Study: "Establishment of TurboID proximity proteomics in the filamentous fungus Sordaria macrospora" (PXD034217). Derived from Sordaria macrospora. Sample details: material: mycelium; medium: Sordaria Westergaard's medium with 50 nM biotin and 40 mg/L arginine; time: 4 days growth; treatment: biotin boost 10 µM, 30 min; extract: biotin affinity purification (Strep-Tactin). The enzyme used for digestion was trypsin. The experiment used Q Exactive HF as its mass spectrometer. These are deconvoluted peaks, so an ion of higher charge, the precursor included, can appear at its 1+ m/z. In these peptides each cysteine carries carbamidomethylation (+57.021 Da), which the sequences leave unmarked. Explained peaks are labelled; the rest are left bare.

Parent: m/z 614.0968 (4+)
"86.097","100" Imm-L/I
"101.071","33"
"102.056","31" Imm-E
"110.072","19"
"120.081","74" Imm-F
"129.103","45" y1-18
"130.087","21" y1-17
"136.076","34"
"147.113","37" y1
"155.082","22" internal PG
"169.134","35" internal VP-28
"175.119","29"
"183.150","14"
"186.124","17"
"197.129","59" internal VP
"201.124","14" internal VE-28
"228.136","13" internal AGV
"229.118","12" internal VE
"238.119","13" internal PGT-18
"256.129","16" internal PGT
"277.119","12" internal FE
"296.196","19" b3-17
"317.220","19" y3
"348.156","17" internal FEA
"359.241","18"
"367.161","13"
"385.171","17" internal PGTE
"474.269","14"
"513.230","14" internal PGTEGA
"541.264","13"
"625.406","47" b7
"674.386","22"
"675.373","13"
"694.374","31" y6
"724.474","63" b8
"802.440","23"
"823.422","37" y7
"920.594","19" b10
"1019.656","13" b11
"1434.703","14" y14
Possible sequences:
1) KLAIAAGVPVVPGTEGAVETFEAVK (0.90)
Chemical formula: C112H185N27O34; Precursor mass error: +0.1 ppm; Explained intensity: 76%; Protein match: Pyruvate carboxylase (SMACR_05967, A0A8S8ZUM7); Protein positions: 144-168; Taxon: Sordaria macrospora; Order not fixed by the main ion series: K1-G7, P9-V10, P12-V18, T20-E22, A23-V24